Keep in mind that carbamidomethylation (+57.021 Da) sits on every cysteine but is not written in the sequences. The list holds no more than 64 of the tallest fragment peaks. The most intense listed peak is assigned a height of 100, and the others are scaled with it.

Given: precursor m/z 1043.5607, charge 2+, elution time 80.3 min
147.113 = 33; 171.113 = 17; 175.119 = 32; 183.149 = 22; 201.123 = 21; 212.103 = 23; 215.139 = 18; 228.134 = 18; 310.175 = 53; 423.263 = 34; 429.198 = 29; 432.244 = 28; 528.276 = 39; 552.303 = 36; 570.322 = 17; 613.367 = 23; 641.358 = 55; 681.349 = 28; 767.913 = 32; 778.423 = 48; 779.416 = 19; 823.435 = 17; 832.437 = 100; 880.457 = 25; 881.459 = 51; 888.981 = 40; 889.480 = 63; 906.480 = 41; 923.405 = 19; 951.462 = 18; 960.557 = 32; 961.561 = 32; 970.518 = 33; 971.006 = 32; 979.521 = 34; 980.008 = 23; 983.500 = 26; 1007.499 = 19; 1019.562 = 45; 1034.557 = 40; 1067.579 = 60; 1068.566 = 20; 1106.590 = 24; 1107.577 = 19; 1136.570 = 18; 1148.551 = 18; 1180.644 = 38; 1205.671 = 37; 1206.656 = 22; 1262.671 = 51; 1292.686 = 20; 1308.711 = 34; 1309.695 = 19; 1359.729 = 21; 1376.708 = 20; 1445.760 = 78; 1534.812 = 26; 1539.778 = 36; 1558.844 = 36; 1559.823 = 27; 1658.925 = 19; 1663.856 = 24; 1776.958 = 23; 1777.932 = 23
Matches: {"KGQDVIHQLSVSLEELYK": "99%"}
Mods: none
Formula: C93H152N24O30
Theoretical neutral mass: 2085.1106 Da
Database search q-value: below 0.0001
Protein match: Uncharacterized protein (A0A7M7T8T3)
Protein's organism: Nasonia vitripennis
Precursor neutral mass: 2085.107 Da
Order not shown by the fragments: G2-V5
Annotation:
147.113 = 33 "y1"; 171.113 = 17 "?"; 175.119 = 32 "?"; 183.149 = 22 "?"; 201.123 = 21 "int(LS)"; 212.103 = 23 "?"; 215.139 = 18 "?"; 228.134 = 18 "?"; 310.175 = 53 "y2"; 423.263 = 34 "y3"; 429.198 = 29 "?"; 432.244 = 28 "?"; 528.276 = 39 "b5"; 552.303 = 36 "y4"; 570.322 = 17 "?"; 613.367 = 23 "a6"; 641.358 = 55 "b6"; 681.349 = 28 "y5"; 767.913 = 32 "b14^2+"; 778.423 = 48 "b7"; 779.416 = 19 "?"; 823.435 = 17 "b15-H2O^2+"; 832.437 = 100 "b15^2+"; 880.457 = 25 "b16-NH3^2+"; 881.459 = 51 "y7"; 888.981 = 40 "b16^2+"; 889.480 = 63 "b16^2+ M+1"; 906.480 = 41 "b8"; 923.405 = 19 "?"; 951.462 = 18 "?"; 960.557 = 32 "?"; 961.561 = 32 "?"; 970.518 = 33 "b17^2+"; 971.006 = 32 "y17-NH3^2+"; 979.521 = 34 "y17^2+"; 980.008 = 23 "?"; 983.500 = 26 "?"; 1007.499 = 19 "?"; 1019.562 = 45 "b9"; 1034.557 = 40 "prec-H2O^2+"; 1067.579 = 60 "y9"; 1068.566 = 20 "?"; 1106.590 = 24 "b10"; 1107.577 = 19 "?"; 1136.570 = 18 "?"; 1148.551 = 18 "?"; 1180.644 = 38 "y10"; 1205.671 = 37 "b11"; 1206.656 = 22 "?"; 1262.671 = 51 "?"; 1292.686 = 20 "b12"; 1308.711 = 34 "y11"; 1309.695 = 19 "?"; 1359.729 = 21 "?"; 1376.708 = 20 "?"; 1445.760 = 78 "y12"; 1534.812 = 26 "b14"; 1539.778 = 36 "?"; 1558.844 = 36 "y13"; 1559.823 = 27 "?"; 1658.925 = 19 "?"; 1663.856 = 24 "b15"; 1776.958 = 23 "b16"; 1777.932 = 23 "?"

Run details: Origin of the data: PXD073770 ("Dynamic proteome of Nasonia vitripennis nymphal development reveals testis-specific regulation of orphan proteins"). The sample was taken from Nasonia vitripennis. Proteins were proteolysed with trypsin. For these measurements the instrument was Q Exactive HF.